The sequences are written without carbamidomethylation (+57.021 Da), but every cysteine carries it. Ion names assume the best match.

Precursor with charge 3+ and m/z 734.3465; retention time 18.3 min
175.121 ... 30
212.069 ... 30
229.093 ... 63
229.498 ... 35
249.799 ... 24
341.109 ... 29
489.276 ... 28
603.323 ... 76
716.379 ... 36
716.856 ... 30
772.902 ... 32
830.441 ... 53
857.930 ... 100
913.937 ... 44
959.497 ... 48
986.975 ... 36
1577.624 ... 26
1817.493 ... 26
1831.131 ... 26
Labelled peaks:
175.121  y1 +R
489.276  y4 +SNI
603.323  y5 +N
830.441  y7 +NI
959.497  y8 +E
857.930  y15++
986.975  y17++ +EE
229.093  b2 +NN
913.937  y16-NH3++
212.069  b2-NH3
341.109  b3-NH3
Matches:
* NNEEGNLNNDKENINSNIR | probable
Mods: none | Calculated monoisotopic mass: 2200.0105 Da | Precursor error: +3.3 ppm | Explained intensity: 70% | Measured neutral mass: 2200.018 Da | Stretches of unproven order: G5-K11, N13-I14, S16-I18

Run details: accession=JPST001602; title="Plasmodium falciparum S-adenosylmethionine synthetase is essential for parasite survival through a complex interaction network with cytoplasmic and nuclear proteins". The study characterises S-adenosylmethionine synthetase (PfSAMS) of Plasmodium falciparum with a conditional knockdown and proximity-dependent biotin identification (BioID). Parasite lines expressing PfSAMS fused to GFP-BirA were biotin-labelled, and biotinylated proteins from schizonts or gametocytes were enriched on streptavidin and compared with controls to define the PfSAMS interaction network. The sample: organism: Plasmodium falciparum; strain: NF54; extract: streptavidin pull-down of biotinylated proteins; method: nanoLC-MS/MS Orbitrap Exploris 480 DDA positive mode. The protein sample was treated with trypsin for digestion. Tandem mass spectra were obtained by HCD.